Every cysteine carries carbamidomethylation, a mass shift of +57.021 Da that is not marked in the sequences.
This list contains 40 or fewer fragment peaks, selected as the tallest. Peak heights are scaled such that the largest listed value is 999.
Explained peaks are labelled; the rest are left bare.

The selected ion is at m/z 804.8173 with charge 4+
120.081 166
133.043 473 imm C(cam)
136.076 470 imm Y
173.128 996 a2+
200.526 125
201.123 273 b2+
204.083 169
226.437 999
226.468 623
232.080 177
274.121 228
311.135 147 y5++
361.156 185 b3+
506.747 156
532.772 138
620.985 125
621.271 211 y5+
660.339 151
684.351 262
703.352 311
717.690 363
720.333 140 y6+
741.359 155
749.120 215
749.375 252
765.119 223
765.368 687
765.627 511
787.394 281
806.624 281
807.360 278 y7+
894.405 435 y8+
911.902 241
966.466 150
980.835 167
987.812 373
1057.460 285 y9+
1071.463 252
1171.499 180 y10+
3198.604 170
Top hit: SLCACSDDCKDKGDCCINYSSVCQGEK [high, 90%]
PTMs: only the fixed ones; Theoretical neutral mass: 3215.2392 Da; Explained intensity: 34%; Bonds covered: 8 of 26; From protein: Ectonucleotide pyrophosphatase/phosphodiesterase family member 1 (ENPP1, P22413); Residues: 162-188; Species: Homo sapiens; Order taken from the database: S1-L2, A4-I17, C23-K27

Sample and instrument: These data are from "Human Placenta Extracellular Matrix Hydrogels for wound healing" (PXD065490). The sample derives from Homo sapiens. Conditions of this sample: material: decellularized placental extracellular matrix. The peptides come from proteins digested with trypsin. Tandem mass spectra were obtained on Orbitrap Exploris 480.